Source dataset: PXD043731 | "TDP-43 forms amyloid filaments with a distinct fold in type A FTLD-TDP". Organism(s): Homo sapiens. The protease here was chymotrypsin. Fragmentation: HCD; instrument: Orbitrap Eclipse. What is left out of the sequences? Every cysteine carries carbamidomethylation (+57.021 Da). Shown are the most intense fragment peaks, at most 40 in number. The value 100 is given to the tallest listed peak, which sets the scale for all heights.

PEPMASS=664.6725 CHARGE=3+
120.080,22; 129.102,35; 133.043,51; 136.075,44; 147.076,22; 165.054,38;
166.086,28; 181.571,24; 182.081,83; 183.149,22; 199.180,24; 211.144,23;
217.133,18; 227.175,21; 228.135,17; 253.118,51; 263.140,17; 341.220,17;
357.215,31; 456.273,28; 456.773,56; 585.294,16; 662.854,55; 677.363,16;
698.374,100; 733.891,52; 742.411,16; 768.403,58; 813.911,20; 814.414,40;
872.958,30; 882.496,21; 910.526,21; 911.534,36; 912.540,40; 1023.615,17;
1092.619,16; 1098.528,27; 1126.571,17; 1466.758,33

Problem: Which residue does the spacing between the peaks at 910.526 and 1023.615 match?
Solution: Gap 113.089: leucine or isoleucine (L/I), residue mass 113.084.

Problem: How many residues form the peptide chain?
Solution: 18 residues.

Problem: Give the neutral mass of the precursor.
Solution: 1990.996 Da; that is (m/z − 1.00728) times 3.

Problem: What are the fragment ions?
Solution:
698.374 → b13 2+
182.081 → y1
662.854 → b12 2+
733.891 → b14 2+
133.043 → immonium C(cam)
253.118 → y2
136.075 → immonium Y
1466.758 → b14
199.180 → a2
227.175 → b2
910.526 → b8
813.911 → b15 2+
341.220 → b3
1023.615 → b9
228.135 → internal-LN

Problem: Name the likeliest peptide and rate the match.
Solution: ILNPHVHVIGEDAACIAY
Probability correct: 0.99

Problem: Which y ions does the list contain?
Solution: y1 and y2.

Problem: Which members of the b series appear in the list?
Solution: b2, b3, b8, b9, b12, b13, b14 and b15.

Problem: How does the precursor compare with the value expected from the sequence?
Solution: Since the calculated m/z is 664.6718, the error works out to +1.1 ppm.